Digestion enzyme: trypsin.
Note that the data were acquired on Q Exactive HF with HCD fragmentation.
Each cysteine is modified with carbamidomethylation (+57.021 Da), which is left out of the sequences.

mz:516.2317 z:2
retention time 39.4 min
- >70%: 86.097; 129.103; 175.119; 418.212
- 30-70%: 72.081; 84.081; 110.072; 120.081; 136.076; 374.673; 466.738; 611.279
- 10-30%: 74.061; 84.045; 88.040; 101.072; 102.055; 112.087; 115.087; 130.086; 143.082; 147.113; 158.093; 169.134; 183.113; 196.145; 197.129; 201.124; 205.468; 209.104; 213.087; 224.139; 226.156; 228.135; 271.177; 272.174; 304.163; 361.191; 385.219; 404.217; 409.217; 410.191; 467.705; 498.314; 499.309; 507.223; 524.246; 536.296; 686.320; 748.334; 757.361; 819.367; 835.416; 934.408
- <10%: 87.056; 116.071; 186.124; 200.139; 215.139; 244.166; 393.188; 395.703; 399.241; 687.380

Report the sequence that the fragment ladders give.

Given a precursor m/z of 516.2317 and a charge of 2+, the neutral mass equals 1030.449 Da.

y ladder as read from the C-terminus, with water plus a proton (19.018) as the base:
y1 175.119: +156.101 = R
y3 409.217: +234.098 = a gap, perhaps A + Y, or F + S, or H + P
y4 524.246: +115.029 = D
y5 611.279: +87.033 = S
y6 748.334: +137.055 = H
y7 819.367: +71.033 = A
y8 934.408: +115.041 = D
Step from the last y ion to MH+: 97.05 = P

Combined: PDAHSD<gap 234.098>R. These steps give only the mass of each gap.

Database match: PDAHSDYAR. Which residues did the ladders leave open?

234.098 Da is YA, whose residues add up to 234.100.
Total: 1030.447 Da calculated, 1030.449 Da from the precursor.

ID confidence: very strong, 99%
Peak labels: 175.119 (y1 +R), 409.217 (y3 +YA), 524.246 (y4 +D), 611.279 (y5 +S), 748.334 (y6 +H), 374.673 (y6^2), 819.367 (y7 +A), 410.191 (y7^2), 934.408 (y8 +D), 467.705 (y8^2), 213.087 (b2 +PD), 158.093 (y1-NH3), 507.223 (p-H2O^2), 88.040 (Imm-D), 110.072 (Imm-H), 112.087 (Imm-R-NH3), 136.076 (Imm-Y)